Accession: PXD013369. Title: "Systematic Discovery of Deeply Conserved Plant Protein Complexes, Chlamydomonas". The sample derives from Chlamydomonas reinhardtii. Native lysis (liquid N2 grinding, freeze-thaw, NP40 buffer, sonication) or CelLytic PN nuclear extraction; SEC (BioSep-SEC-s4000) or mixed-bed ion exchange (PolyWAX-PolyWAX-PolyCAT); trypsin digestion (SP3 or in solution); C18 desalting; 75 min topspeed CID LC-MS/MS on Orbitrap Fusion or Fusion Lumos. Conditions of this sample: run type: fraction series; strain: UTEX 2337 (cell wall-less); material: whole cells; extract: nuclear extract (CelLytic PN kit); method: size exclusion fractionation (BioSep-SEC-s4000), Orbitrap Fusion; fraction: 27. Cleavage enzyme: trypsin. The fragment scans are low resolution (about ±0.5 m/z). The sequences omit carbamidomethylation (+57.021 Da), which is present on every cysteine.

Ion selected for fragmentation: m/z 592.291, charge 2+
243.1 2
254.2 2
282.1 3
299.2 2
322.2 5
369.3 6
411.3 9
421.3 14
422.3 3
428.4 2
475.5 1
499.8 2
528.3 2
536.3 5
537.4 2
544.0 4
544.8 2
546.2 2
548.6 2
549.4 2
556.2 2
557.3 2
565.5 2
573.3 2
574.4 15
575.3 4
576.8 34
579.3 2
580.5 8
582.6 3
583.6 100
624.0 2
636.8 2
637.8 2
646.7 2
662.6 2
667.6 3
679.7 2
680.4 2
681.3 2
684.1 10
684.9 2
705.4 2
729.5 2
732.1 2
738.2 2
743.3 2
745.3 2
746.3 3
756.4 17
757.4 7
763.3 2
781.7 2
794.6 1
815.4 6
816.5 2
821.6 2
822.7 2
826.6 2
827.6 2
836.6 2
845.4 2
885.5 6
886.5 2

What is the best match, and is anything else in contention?
QGLEYGDVFR 99%

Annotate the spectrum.
583.6 is prec-H2O++ | 756.4 is y6+ | 574.4 is b5-NH3+ | 421.3 is y3+ | 411.3 is b4-NH3+ | 757.4 is y6+ 13C | 885.5 is y7+ | 322.2 is y2+ | 536.3 is y4+ | 746.3 is b7-NH3+ | 282.1 is b3-NH3+ | 422.3 is y3+ 13C | 299.2 is b3+ | 573.3 is b5-H2O+ | 499.8 is y8++ | 428.4 is b4+ | 845.4 is b8-NH3+ | 528.3 is y9++ | 763.3 is b7+ | 886.5 is y7+ 13C | 537.4 is y4+ 13C

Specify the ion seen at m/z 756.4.
mz=756.4; ion=y6+; description=the last 6 residues (YGDVFR), charge 1+

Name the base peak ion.
m/z 583.6, ion prec-H2O++, the whole peptide after loss of water.

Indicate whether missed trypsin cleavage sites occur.
Missed sites: 0.

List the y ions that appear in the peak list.
y2, y3, y4, y6, y7, y8 and y9.